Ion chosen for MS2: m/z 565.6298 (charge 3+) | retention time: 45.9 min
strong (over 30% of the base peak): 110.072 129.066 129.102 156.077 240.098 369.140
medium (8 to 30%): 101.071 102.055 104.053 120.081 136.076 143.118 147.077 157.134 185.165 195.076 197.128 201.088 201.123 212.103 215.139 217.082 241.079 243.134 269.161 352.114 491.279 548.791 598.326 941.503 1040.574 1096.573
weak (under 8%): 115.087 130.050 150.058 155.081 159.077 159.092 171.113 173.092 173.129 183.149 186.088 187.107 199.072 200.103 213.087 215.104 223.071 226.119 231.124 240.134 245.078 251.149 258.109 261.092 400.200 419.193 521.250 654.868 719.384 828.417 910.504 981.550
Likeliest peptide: EQELVDASERVGLLH - 0.99
PTMs: none | Molecular formula: C72H119N21O26 | Share of listed intensity explained: 54% | Bonds covered: 8 of 14 | Order taken from the database: E1-Q2, S8-L13
Explained peaks: 101.071 imm Q | 102.055 a1 | 110.072 imm H | 143.118 internal-GL-CO | 156.077 y1 | 159.077 internal-AS | 171.113 internal-GL | 187.107 internal-VD-CO | 199.072 internal-SE-H2O | 215.104 internal-VD | 215.139 internal-EL-CO | 217.082 internal-SE | 240.098 b2-H2O | 241.079 b2-NH3 | 243.134 internal-EL | 251.149 y2-H2O | 258.109 b2 | 269.161 y2 | 369.140 b3-H2O | 491.279 y9 2+ | 548.791 y10 2+ | 598.326 y11 2+ | 654.868 y12 2+ | 719.384 y13 2+ | 910.504 y8 | 981.550 y9 | 1096.573 y10

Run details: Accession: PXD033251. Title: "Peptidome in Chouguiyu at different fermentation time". Sample species: Siniperca chuatsi. Recorded for this sample: material: fermented fish (Chouguiyu); treatment: spontaneous fermentation; time: 8 days fermentation; extract: peptide extract (0.01 M HCl, ethanol deproteinised). Prep note: protease digestion skipped. The spectra come from Q Exactive HF, and fragmentation was by HCD.